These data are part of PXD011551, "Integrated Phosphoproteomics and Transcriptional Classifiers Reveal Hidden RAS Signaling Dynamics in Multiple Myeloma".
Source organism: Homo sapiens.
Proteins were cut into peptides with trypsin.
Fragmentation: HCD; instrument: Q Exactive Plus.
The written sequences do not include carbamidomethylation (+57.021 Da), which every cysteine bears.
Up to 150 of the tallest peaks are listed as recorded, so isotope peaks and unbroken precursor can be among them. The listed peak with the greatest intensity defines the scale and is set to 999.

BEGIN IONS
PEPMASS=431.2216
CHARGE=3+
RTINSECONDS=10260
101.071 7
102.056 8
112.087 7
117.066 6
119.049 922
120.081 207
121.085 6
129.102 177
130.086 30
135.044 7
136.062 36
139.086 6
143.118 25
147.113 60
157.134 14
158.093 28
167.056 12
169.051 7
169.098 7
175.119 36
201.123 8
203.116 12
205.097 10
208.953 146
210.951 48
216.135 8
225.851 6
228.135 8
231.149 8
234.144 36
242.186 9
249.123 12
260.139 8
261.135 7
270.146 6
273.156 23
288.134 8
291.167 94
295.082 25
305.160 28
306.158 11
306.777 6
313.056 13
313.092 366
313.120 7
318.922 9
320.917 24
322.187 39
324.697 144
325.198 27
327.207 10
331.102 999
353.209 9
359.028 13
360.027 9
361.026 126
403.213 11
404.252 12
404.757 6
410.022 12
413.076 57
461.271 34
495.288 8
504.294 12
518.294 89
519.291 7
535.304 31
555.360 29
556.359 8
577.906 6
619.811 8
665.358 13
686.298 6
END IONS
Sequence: LKFGT(+79.97)FGGLGSK
Reliability: 99%
Matched intensity: 19% | Cleavages seen: 8 of 11 | Organism: Homo sapiens | Precursor neutral mass: 1290.643 Da | Order not shown by the fragments: L1-K2, F3-T5
Fragment annotation: F immonium at 120.081, y1-H2O at 129.102, y3 at 291.167, y6 at 518.294, y1 at 147.113, y2 at 234.144, y5 at 461.271, y1-NH3 at 130.086, y3-H2O at 273.156, y7 at 665.358, y4 at 404.252, y9-H3PO4^2+ at 403.213, b2 at 242.186, y2-H2O at 216.135, F immonium isotope at 121.085